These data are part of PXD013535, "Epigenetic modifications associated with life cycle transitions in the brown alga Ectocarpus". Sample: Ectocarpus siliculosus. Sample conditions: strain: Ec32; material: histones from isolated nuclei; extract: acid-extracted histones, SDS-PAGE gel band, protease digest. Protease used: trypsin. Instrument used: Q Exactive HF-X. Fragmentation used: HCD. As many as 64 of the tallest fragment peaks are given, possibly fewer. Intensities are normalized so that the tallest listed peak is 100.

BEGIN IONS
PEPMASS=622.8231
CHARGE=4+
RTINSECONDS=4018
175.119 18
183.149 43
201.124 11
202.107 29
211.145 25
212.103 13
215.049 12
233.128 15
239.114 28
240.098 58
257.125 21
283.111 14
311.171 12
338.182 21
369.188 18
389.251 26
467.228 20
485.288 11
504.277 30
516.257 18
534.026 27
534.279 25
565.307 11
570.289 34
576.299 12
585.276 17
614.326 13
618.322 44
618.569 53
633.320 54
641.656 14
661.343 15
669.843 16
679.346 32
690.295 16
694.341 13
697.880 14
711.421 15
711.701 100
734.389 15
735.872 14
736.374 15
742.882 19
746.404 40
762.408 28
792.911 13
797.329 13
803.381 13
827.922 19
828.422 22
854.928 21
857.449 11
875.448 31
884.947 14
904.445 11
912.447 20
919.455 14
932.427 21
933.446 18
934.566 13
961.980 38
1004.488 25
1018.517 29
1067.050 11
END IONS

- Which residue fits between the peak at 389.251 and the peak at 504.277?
  Measured gap 115.026 versus residue mass 115.027: a match to aspartate (D).

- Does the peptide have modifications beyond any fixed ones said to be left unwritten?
  Reportable modification: yes; deamidation on N7.

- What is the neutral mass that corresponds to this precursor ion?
  Multiplying (m/z − 1.00728) by 4 gives a neutral mass of 2487.263 Da.

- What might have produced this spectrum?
  QQVPLVN(+0.98)DRFSAKEELEDLTR, 98%

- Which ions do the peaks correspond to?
  711.701 y18^3, 240.098 b2-NH3, 633.320 y5, 618.569 parent-NH3^4, 618.322 parent-H2O^4, 183.149 PL-CO internal, 746.404 y6, 961.980 y16^2, 570.289 y14^3, 679.346 y17^3, 875.448 y7, 504.277 y4, 1018.517 y17^2, 239.114 b2-H2O, 762.408 b7-H2O, 534.026 y18^4, 389.251 y3, 1004.488 y8, 211.145 PL internal, 534.279 y18^4 isotope, 338.182 b3-H2O, 257.125 b2, 854.928 y14^2, 912.447 y15^2, 175.119 y1, 669.843 b12-H2O^2, 734.389 b13-NH3^2, 641.656 y16^3, 1067.050 y18^2